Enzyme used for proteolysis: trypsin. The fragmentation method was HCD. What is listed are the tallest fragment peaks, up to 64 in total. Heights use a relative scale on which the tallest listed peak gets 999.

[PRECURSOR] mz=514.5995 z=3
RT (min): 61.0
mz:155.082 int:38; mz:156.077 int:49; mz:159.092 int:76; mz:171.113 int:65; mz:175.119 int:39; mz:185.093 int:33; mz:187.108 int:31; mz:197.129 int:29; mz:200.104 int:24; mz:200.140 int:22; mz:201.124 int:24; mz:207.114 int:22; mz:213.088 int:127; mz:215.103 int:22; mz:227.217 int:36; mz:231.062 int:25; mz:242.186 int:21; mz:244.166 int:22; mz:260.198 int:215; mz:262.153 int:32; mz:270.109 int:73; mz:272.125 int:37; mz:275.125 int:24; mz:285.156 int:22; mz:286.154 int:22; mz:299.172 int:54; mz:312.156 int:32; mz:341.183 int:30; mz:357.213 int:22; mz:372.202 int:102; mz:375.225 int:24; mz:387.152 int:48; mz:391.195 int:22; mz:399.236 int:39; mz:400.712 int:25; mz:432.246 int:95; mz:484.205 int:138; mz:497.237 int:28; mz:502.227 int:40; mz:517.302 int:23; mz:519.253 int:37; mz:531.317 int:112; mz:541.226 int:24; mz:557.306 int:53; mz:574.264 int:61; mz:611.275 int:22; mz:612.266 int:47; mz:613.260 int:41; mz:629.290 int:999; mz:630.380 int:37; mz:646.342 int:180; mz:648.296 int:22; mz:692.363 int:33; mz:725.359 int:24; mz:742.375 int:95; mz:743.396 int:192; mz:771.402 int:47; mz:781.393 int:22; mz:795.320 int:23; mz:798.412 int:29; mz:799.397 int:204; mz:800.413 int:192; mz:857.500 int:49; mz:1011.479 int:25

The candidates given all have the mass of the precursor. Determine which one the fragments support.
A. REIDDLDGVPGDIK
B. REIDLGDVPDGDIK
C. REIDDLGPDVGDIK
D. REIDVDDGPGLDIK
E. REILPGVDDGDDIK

REIDDLGPDVGDIK (C). b and y ions that find a matching peak: 9 for A, 8 for B, 15 for C, 4 for D and 4 for E.

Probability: 0.99
Peak annotations:
internal-GP: 155.082
internal-LG: 171.113
internal-PD-CO: 185.093
internal-DV-CO: 187.108
internal-PD: 213.088
internal-DV: 215.103
internal-DD: 231.062
y2-H2O: 242.186
y2: 260.198
internal-GPD: 270.109
internal-DVG: 272.125
b2: 286.154
internal-PDV: 312.156
y3-H2O: 357.213
y7++: 372.202
y3: 375.225
internal-DVGD: 387.152
b7-H2O++: 391.195
b3: 399.236
y8++: 400.712
y4: 432.246
internal-PDVGD: 484.205
b4-NH3: 497.237
y5: 531.317
b5-H2O: 611.275
b5-NH3: 612.266
b5: 629.290
y6: 646.342
b6: 742.375
y7: 743.396
a7: 771.402
b7-H2O: 781.393
b7: 799.397
y8: 800.413
b9: 1011.479